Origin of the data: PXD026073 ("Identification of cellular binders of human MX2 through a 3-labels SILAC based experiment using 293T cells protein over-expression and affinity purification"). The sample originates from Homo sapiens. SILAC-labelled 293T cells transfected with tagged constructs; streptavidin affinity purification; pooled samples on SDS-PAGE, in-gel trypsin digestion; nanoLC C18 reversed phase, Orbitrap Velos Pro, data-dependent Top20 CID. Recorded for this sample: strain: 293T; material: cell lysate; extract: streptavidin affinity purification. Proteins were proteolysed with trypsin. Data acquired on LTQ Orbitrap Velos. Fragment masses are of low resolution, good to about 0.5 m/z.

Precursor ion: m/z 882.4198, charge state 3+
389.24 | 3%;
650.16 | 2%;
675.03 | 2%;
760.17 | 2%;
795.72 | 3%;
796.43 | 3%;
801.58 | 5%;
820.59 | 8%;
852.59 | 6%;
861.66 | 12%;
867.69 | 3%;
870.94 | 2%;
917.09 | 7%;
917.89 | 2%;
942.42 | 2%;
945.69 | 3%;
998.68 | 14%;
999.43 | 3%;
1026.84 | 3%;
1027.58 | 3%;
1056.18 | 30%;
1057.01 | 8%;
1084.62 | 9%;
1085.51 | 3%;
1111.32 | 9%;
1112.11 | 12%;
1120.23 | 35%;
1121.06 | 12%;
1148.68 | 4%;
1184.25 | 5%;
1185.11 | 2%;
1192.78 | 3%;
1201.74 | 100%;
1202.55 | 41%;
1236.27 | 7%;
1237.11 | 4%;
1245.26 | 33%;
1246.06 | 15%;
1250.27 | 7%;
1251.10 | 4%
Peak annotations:
675.03 → y12++
852.59 → y15++ +IEI
917.09 → y16++ +E
998.68 → y17++ +Y
1056.18 → y18++ +D
1120.23 → y19++ +Q
1201.74 → y20++ +Y
801.58 → y20+++
1245.26 → y21++ +S
650.16 → b5
942.42 → b7 +YE
1250.27 → b21++
1111.32 → y19-H2O++
1236.27 → y21-H2O++
389.24 → b3-H2O
820.59 → b14-H2O++
Candidate: [Carbamidomethyl]-VSYQDYEIEISDASEVEKEINK [leaning, 80%]